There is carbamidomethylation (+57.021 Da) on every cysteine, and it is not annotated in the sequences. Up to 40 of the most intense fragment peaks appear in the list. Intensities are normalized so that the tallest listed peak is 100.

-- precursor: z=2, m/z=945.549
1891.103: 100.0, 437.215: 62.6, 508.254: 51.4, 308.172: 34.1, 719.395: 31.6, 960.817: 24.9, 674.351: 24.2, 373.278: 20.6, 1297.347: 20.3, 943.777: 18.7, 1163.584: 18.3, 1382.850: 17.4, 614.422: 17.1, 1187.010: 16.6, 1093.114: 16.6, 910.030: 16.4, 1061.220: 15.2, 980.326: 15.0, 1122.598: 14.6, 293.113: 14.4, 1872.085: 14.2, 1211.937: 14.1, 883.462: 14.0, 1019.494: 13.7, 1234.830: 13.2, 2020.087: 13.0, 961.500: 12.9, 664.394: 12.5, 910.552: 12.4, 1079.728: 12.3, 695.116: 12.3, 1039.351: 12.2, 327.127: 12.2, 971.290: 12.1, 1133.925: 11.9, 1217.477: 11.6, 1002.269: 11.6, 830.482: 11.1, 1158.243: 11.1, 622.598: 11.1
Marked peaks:
| m/z | ion |
|---|---|
| 373.28 | y3 |
| 614.42 | y6 |
| 1382.85 | y14 |
| 910.03 | y18^2+ |
| 308.17 | b3 |
| 437.22 | b4 |
| 508.25 | b5 |
| 1163.58 | b12 |
| 674.35 | b14^2+ |
Proposed sequence: AHVEAPIAGSMVLAAVLLK
Est. probability: 0.90
Runners-up: none found
Monoisotopic mass: 1889.0808 Da | Cleavages seen: 8 of 18 | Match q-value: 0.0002 | Protein match: NADH-ubiquinone oxidoreductase chain 4 (MT-ND4, P03905) | Protein's organism: Homo sapiens | Stretches of unproven order: H2-V3, P6-V12, A15-V16, L17-K19

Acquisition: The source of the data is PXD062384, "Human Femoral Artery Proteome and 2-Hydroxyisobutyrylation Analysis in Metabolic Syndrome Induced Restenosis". The material is from Homo sapiens. The peptides come from proteins digested with trypsin. Acquired on timsTOF Pro. Processing: isotope clusters collapsed and converted to charge 1; other peaks left as measured.